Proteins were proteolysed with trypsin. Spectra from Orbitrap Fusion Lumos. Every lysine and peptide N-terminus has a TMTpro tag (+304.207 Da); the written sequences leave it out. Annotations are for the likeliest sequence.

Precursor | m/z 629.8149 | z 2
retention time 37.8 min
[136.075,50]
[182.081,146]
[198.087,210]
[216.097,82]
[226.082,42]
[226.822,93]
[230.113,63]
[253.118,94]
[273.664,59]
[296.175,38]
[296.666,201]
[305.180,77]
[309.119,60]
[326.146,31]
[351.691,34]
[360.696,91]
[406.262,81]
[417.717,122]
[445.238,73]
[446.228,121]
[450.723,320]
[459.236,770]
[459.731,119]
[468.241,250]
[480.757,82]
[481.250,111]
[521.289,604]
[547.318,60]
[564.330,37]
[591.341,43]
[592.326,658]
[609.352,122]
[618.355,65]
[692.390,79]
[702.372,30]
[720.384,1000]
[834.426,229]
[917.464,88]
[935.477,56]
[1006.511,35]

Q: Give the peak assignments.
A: immonium Y = 136.075, y1 = 182.081, NT-H2O internal = 198.087, NT internal = 216.097, y2 = 253.118, b1 = 406.262, b2 = 521.289, a3 = 564.330, b3 = 592.326, a4 = 692.390, b4-H2O = 702.372, b4 = 720.384, b5 = 834.426, b6-H2O = 917.464, b6 = 935.477, b7 = 1006.511

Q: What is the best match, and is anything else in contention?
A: TDAQNTAAY
ID confidence: very high, 99%

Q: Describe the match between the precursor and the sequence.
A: m/z (calc) = 629.8154; error = -0.7 ppm.

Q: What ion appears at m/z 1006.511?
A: The peak at m/z 1006.511 is the ion b7, which here means the first 7 residues (TDAQNTA), charge 1+.

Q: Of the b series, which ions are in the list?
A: b1, b2, b3, b4, b5, b6 and b7.